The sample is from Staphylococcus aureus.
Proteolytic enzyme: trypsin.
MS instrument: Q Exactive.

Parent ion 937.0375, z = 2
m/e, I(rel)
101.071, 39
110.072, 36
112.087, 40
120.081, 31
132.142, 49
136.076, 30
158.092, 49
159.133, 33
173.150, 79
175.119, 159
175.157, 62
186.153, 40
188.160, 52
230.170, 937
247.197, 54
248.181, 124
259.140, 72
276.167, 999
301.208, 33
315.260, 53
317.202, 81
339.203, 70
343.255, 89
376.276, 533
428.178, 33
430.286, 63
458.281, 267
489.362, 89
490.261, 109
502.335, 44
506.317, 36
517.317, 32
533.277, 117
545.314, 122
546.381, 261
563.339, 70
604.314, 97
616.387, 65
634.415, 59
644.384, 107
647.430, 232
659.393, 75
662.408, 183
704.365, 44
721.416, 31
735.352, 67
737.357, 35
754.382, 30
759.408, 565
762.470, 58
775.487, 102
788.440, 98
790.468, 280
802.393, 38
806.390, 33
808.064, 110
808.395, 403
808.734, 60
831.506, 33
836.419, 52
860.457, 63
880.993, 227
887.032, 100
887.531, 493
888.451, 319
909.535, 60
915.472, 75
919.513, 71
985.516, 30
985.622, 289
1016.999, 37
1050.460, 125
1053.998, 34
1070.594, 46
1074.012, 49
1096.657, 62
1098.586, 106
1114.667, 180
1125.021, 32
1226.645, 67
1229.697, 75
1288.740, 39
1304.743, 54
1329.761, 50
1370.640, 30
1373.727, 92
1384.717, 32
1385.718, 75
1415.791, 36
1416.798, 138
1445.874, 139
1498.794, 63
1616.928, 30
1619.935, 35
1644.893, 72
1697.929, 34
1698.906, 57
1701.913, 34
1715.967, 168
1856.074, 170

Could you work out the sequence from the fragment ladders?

Neutral precursor mass: 1872.060 Da, from m/z 937.0375 at charge 2+.

Starting from water plus a proton (19.018), the y series reads from the C-terminus:
y1 376.276: +357.258 = K(+229.16)
y2 489.362: +113.086 = L/I
y3 546.381: +57.019 = G
y4 647.430: +101.049 = T
y5 775.487: +128.057 = Q
y7 985.622: +210.135 = possibly L/I + P (order not shown)
y8 1114.667: +129.045 = E
y9 1229.697: +115.030 = D
y ion 1415.791: +186.094 = possibly W, or S + V (order not shown)
Last y -> MH+ (whole peptide): 457.28 = possibly D + L/I, or E + V, after taking off the terminal +229.16 (order not shown)

b ladder (N-terminus first), start = proton (1.007):
b ion 458.281: +457.274 = possibly D + L/I, or E + V, or M + P, after taking off the terminal +229.16 (order not shown)
b ion 545.314: +87.033 = S
b ion 644.384: +99.070 = V
b ion 759.408: +115.024 = D
b ion 888.451: +129.043 = E
b ion 1098.586: +210.135 = possibly L/I + P (order not shown)
b ion 1226.645: +128.059 = Q
b ion 1384.717: +158.072 = possibly A + S, or G + T (order not shown)
Gap from the last b ion to MH+ - H2O: 470.34 = possibly K(+229.16) + L/I (order not shown)

Putting the steps together: <457.274>SVDE<210.135>QTGLK(+229.16). This is not a full sequence. L stands for leucine or isoleucine, which have the same mass.

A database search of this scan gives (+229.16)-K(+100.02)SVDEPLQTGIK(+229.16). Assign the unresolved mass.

457.274 Da is (+229.16)-K(+100.02), whose residues add up to 457.274.
210.135 Da is PL, whose residues add up to 210.137.
Its calculated mass is 1872.061 Da, and the precursor gives 1872.060.

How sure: 90%
Fragment matches:
imm Q: 101.071
intact tag: 230.170
internal PLQ: 339.203
y(1): 376.276
a(1): 430.286
b(1): 458.281
y(2): 489.362
a(2): 517.317
b(2): 545.314
y(3): 546.381
a(3): 616.387
b(3): 644.384
y(4): 647.430
b(4): 759.408
y(5): 775.487
a(5): 860.457
b(5): 888.451
y(7): 985.622
a(7): 1070.594
y(8)-H2O: 1096.657
b(7): 1098.586
y(8): 1114.667
b(8): 1226.645
y(9): 1229.697
b(10): 1384.717
y(11): 1415.791